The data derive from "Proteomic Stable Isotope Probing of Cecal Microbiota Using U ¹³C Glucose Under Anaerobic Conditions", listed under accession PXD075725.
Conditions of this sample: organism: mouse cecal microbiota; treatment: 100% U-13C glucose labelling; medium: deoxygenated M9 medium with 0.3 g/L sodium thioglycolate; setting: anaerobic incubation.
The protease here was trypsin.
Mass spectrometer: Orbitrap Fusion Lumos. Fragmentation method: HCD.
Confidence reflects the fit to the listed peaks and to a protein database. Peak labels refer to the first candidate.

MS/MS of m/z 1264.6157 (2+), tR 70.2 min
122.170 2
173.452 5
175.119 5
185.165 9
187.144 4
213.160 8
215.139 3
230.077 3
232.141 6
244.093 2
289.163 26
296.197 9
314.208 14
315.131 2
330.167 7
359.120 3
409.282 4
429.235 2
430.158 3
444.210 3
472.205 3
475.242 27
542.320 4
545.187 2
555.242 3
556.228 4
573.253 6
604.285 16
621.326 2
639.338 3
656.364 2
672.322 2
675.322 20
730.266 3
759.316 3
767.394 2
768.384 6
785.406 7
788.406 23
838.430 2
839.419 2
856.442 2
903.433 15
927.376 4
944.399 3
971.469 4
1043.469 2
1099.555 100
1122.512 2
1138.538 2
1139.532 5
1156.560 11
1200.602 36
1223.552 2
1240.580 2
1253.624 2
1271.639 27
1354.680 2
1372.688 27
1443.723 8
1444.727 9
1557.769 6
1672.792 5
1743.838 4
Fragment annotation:
175.12,y1
232.14,y2
289.16,y3
475.24,y4
604.29,y5
675.32,y6
788.41,y7
903.43,y8
1099.56,y10
1200.60,y11
1271.64,y12
1372.69,y13
1443.72,y14
1557.77,y15
1672.79,y16
1743.84,y17
213.16,b2
314.21,b3
542.32,b5
656.36,b6
785.41,b7
856.44,b8
971.47,b9
1156.56,b11
1253.62,y12-H2O
1354.68,y13-H2O
296.20,b3-H2O
409.28,b4-H2O
639.34,b6-NH3
767.39,b7-H2O
768.38,b7-NH3
838.43,b8-H2O
839.42,b8-NH3
1138.54,b11-H2O
1139.53,b11-NH3
1240.58,b12-NH3
185.17,a2
187.14,internal TL-CO
215.14,internal TL
230.08,internal DN
244.09,internal NE
315.13,internal NEA
330.17,internal TLD
359.12,internal DNE
429.24,internal VTLD
430.16,internal DNEA
444.21,internal TLDN
472.21,internal LDNE
1444.73,y14 13C
Match: LVTLDNEADNATATPVDLAEWGGR (0.99)
Chemical formula: C108H170N30O40
Precursor mass error: -0.9 ppm
Bond coverage: 20 of 23
Neutral mass: 2527.217 Da
Order not fixed by the main ion series: L1-V2, L4-D5, P15-V16